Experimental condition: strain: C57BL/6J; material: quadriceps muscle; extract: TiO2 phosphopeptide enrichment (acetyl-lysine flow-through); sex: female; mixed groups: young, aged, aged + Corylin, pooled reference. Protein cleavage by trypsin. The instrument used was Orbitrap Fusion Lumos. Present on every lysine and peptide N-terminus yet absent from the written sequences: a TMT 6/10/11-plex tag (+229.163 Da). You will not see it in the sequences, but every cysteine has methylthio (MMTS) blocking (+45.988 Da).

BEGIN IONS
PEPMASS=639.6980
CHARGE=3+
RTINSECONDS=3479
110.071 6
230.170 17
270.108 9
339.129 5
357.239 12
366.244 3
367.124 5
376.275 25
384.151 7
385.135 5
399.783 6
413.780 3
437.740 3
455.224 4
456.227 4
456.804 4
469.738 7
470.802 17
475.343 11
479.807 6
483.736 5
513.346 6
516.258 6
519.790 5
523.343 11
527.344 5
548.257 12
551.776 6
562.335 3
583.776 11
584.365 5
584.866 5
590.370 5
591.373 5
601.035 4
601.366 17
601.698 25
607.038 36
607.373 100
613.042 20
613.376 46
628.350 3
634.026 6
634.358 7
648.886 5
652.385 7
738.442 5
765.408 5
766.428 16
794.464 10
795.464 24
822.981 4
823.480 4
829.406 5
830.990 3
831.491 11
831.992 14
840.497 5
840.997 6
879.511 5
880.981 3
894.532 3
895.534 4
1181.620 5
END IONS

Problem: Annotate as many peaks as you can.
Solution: 230.170 -> cleaved tag | 357.239 -> b3-H3PO4++ | 376.275 -> y1 | 413.780 -> b4-H3PO4++ | 470.802 -> b5-H3PO4++ | 519.790 -> b5++ | 523.343 -> y2 | 527.344 -> b6-H3PO4++ | 584.365 -> b7-H3PO4++ | 584.866 -> b7-H3PO4++ M+1 | 607.038 -> precursor-H3PO4+++ | 634.026 -> precursor-NH3+++ | 634.358 -> precursor-NH3+++ M+1 | 648.886 -> b8-H3PO4++ | 652.385 -> y3 | 766.428 -> y4 | 879.511 -> y5

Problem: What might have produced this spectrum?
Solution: KGS(+79.97)LNINEFK (confidence 0.99)